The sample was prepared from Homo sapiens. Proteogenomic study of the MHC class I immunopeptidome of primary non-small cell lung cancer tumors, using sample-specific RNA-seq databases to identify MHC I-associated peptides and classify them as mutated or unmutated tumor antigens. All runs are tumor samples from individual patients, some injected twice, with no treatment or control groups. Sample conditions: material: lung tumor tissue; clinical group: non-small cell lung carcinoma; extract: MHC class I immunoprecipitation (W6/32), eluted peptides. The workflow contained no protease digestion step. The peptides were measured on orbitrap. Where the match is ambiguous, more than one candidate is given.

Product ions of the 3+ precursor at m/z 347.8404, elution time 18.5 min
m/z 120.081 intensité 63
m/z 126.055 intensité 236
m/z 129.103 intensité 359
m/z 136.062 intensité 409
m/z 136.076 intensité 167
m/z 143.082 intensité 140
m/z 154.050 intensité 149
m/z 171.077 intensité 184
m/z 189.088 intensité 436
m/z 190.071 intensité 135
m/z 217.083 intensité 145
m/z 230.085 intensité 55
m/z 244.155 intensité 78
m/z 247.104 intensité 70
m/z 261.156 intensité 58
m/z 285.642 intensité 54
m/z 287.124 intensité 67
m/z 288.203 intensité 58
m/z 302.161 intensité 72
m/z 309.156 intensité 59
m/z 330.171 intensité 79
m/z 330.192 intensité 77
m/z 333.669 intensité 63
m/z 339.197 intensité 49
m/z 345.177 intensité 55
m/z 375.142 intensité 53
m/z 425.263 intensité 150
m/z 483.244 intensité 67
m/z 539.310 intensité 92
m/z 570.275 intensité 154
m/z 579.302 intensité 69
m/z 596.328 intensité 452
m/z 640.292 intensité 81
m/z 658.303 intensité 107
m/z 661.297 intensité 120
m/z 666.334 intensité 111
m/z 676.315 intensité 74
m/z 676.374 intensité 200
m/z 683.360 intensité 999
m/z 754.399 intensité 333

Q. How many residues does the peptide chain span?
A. 10 residues in total.

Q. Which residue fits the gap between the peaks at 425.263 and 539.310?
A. That is a gap of 114.047, so it matches asparagine (N) (residue mass 114.043).

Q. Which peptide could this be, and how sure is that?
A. SEAASGNHRL
Confidence: 0.99
Alternative assignments: none

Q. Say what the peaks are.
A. 683.360 y6, 596.328 y5, 189.088 a2, 754.399 y7, 425.263 y3, 217.083 b2, 143.082 internal AA, 666.334 y6-NH3, 539.310 y4, 579.302 y5-NH3, 333.669 y6-NH3++, 288.203 y2

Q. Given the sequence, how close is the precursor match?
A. The expected m/z is 347.8406, making the error -0.5 ppm.

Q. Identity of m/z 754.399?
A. The signal at m/z 754.399 is annotated y7: the last 7 residues (ASGNHRL), charge 1+.